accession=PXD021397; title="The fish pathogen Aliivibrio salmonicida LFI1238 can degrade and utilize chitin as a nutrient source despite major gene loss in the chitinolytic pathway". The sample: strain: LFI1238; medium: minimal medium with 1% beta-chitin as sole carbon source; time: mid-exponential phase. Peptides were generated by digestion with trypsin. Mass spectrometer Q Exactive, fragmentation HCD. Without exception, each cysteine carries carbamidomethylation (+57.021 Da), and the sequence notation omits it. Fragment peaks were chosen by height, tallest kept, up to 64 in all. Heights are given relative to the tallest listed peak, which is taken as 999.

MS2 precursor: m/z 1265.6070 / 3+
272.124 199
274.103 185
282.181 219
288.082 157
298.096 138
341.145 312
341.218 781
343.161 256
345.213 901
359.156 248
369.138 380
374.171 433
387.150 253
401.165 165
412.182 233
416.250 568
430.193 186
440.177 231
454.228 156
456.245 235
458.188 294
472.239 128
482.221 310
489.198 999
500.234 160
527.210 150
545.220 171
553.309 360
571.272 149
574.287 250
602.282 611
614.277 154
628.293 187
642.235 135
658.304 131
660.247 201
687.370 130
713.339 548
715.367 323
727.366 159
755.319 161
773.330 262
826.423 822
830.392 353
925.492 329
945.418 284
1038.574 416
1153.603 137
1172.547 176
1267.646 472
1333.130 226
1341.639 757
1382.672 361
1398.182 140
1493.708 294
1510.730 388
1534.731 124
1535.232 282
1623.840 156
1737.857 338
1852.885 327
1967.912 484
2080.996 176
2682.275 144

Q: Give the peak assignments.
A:
272.124: internal-N[+0.9840]GV
274.103: internal-ASD
288.082: internal-DN[+0.9840]G
298.096: internal-CH
341.218: b3
343.161: internal-DNI
345.213: y3
374.171: internal-PFE
387.150: internal-DN[+0.9840]GV
401.165: internal-IDN[+0.9840]G
416.250: y4
456.245: b4
458.188: internal-IDDN
482.221: internal-LCHA
489.198: internal-PFED
553.309: y5
571.272: b5
602.282: internal-PFEDL
628.293: b6
713.339: y6
715.367: internal-PFEDLI
727.366: b7
826.423: y7
925.492: y8
1038.574: y9
1153.603: y10
1267.646: y11
1333.130: y23-NH3^2+
1341.639: y23^2+
1382.672: y12
1398.182: y24^2+
1493.708: y13-NH3
1510.730: y13
1534.731: y27^2+
1535.232: y27^2+ 13C
1737.857: y15
1852.885: y16
1967.912: y17
2080.996: y18
2682.275: y23

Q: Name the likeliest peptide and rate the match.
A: NIIDN[+0.9840]GVASDIPFEDLIDDNIQDNDLVLCHAPTK
Certainty: 0.99